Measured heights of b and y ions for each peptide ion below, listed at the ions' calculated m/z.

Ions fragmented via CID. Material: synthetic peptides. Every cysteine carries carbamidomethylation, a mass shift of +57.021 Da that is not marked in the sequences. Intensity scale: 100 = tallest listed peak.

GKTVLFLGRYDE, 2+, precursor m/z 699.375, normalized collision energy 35
263.087 (2) y2+
287.171 (4) b3+
386.240 (11) b4+
426.151 (4) y3+
486.803 (11) b9++
499.324 (19) b5+
556.293 (6) y9++
568.335 (15) b10++
582.252 (17) y4+
606.817 (4) y10++
625.848 (100) b11++
639.273 (74) y5+
646.392 (21) b6+
670.864 (53) y11++
752.357 (53) y6+
759.476 (36) b7+
816.498 (9) b8+
899.426 (92) y7+
972.599 (17) b9+
1012.510 (60) y8+
1111.578 (26) y9+
1135.662 (6) b10+
1212.626 (36) y10+
1250.689 (6) b11+

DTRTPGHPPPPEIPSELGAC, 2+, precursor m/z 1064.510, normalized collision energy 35
373.183 (1) b3+
420.191 (1) y4+
474.231 (2) b4+
628.305 (3) b6+
698.354 (2) b13++
733.319 (15) y7+
750.861 (1) y14++
765.364 (87) b7+
846.403 (7) y8+
854.918 (5) b16++
862.417 (9) b8+
911.460 (8) b17++
939.971 (8) b18++
956.473 (2) y18++
959.469 (5) b9+
975.445 (19) y9+
1006.997 (52) y19++
1072.498 (2) y10+
1169.551 (23) y11+
1266.604 (17) y12+
1282.617 (9) b12+
1363.656 (100) y13+
1395.702 (19) b13+
1654.789 (2) y16+

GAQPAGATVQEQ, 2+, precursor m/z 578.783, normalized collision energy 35
257.124 (13) b3+
276.119 (4) y2+
354.177 (2) b4+
404.178 (13) y3+
425.214 (13) b5+
482.236 (10) b6+
503.246 (18) y4+
553.273 (100) b7+
604.294 (98) y5+
654.321 (17) b8+
675.331 (9) y6+
732.352 (19) y7+
753.389 (12) b9+
803.389 (2) y8+
881.448 (7) b10+
900.442 (70) y9+
1010.490 (5) b11+

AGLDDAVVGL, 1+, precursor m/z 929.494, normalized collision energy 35
357.177 (7) b4+
458.297 (2) y5+
472.204 (9) b5+
543.241 (8) b6+
642.309 (59) b7+
741.378 (100) b8+
798.399 (29) b9+
801.435 (1) y8+
858.457 (1) y9+

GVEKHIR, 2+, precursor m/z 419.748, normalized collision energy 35
157.097 (25) b2+
175.119 (41) y1+
276.150 (4) b5++
277.182 (10) y4++
286.140 (10) b3+
288.203 (36) y2+
332.692 (76) b6++
341.703 (100) y5++
391.238 (41) y6++
425.262 (91) y3+
551.294 (5) b5+
553.357 (58) y4+
664.378 (30) b6+
682.399 (61) y5+
781.468 (5) y6+

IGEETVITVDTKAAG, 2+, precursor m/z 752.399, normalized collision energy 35
300.155 (4) b3+
331.179 (1) y7++
346.208 (5) y4+
429.198 (10) b4+
447.256 (14) y5+
487.779 (4) y10++
530.246 (6) b5+
538.303 (4) y11++
562.283 (41) y6+
602.825 (4) y12++
629.314 (42) b6+
643.846 (11) b12++
661.352 (33) y7+
667.346 (5) y13++
679.364 (85) b13++
695.857 (14) y14++
714.883 (100) b14++
742.398 (13) b7+
762.399 (39) y8+
843.446 (10) b8+
875.483 (82) y9+
942.514 (14) b9+
974.552 (18) y10+
1057.541 (10) b10+
1075.599 (9) y11+
1158.589 (5) b11+
1204.642 (5) y12+
1286.684 (10) b12+
1357.721 (8) b13+

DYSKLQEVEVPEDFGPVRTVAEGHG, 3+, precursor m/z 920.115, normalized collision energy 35
270.120 (2) y3+
366.130 (3) b3+
399.162 (3) y4+
470.199 (7) y5+
494.225 (4) b4+
511.773 (3) y10++
540.283 (2) y11++
569.268 (3) y6+
607.309 (13) b5+
613.817 (50) y12++
670.315 (3) y7+
671.331 (12) y13++
709.346 (1) b12++
735.367 (9) b6+
766.859 (3) b13++
784.379 (100) y15++
826.417 (8) y8+
833.913 (44) y16++
840.394 (1) b14++
864.410 (13) b7+
868.904 (5) b15++
898.434 (34) y17++
947.968 (32) y18++
963.478 (8) b8+
1012.490 (33) y19++
1022.538 (5) y10+
1045.016 (2) b18++
1076.519 (24) y20++
1079.559 (8) y11+
1092.521 (11) b9+
1095.539 (4) b19++
1133.061 (55) y21++
1145.073 (2) b20++
1180.592 (5) b21++
1191.589 (23) b10+
1197.108 (5) y22++
1226.628 (11) y12+
1240.624 (5) y23++
1245.113 (13) b22++
1273.624 (12) b23++
1341.655 (2) y13+
1342.154 (2) b24++
1417.685 (3) b12+
1532.712 (8) b13+
1567.750 (15) y15+